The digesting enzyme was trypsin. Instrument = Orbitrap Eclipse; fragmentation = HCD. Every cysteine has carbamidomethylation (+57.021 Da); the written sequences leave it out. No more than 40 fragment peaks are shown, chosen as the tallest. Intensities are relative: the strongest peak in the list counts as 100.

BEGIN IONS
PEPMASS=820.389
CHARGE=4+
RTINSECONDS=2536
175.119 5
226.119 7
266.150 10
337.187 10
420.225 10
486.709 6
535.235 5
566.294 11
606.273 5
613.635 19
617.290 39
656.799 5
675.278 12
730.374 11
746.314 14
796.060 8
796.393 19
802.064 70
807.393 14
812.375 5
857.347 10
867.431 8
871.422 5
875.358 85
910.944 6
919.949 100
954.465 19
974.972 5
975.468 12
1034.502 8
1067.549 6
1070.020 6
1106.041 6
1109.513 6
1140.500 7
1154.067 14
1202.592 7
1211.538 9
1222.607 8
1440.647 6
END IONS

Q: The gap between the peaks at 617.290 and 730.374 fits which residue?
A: Observed difference: 113.084. Matching residue: leucine or isoleucine (L/I). Residue mass: 113.084.

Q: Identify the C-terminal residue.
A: R, that is, arginine.

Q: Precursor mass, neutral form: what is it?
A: In daltons, 3277.527, from (m/z − 1.00728) × 4.

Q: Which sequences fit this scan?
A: KCEAGEAEPPAATQPQTSETQISHLPESER 99%

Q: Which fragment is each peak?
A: 175.119: y1, 617.290: y5, 730.374: y6, 867.431: y7, 954.465: y8, 1067.549: y9, 807.393: y14^2, 871.422: y15^2, 919.949: y16^2, 613.635: y16^3, 1034.502: y18^2, 1070.020: y19^2, 1154.067: y21^2, 1202.592: y22^2, 802.064: y22^3, 675.278: b6, 746.314: b7, 875.358: b8, 486.709: b9^2, 535.235: b10^2, 1140.500: b11, 1211.538: b12, 606.273: b12^2, 656.799: b13^2, 1440.647: b14, 910.944: y16-H2O^2, 974.972: y17-H2O^2, 975.468: y17-NH3^2, 857.347: b8-H2O, 226.119: QP internal, 266.150: PPA internal, 337.187: PPAA internal, 566.294: PPAATQ internal

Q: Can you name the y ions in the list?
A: y1, y5, y6, y7, y8, y9, y14, y15, y16, y18, y19, y21 and y22.

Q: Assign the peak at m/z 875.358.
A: The ion observed at m/z 875.358 is b8. It represents the first 8 residues (KCEAGEAE), charge 1+.